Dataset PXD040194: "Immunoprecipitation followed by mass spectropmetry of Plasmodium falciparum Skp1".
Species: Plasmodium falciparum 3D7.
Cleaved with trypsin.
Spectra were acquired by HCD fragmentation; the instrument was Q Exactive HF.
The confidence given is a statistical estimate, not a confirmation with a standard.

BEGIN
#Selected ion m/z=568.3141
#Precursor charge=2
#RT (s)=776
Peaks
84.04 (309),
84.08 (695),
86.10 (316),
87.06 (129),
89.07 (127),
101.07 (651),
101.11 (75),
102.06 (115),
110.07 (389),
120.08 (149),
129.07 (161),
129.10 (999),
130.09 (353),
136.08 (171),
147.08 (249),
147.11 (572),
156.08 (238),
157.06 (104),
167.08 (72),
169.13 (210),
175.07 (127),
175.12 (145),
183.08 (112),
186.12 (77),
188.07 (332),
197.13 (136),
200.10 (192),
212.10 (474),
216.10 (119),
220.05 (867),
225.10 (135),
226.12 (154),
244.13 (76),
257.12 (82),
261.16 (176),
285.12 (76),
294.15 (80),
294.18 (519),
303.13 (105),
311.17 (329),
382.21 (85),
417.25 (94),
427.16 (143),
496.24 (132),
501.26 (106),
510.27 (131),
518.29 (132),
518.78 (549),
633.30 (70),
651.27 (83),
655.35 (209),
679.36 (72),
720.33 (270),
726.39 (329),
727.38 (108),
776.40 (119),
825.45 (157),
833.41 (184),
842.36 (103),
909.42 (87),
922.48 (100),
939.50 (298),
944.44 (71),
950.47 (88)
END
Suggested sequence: VPNVAHTGVNK (0.99)
Chemical formula: C49H82N16O15
Cleavages seen: 10 of 10
Protein: Rhoptry-associated leucine zipper-like protein 1 (PF3D7_0722200, Q8IBN1)
Location: 79-89
Protein's organism: Plasmodium falciparum
Precursor neutral mass: 1134.614 Da
Annotation:
ion	m/z
K-17 immonium	84.08
N immonium	87.06
K immonium	101.11
H immonium	110.07
y1-18	129.10
y1-17	130.09
y1	147.11
a2	169.13
b2	197.13
y2-17	244.13
y2	261.16
b3-17	294.15
b3	311.17
int PNVA	382.21
y4	417.25
y5-17	501.26
y10-17^2	510.27
y5	518.29
y10^2	518.78
y6	655.35
y7	726.39
b8	776.40
y8	825.45
y9-17	922.48
y9	939.50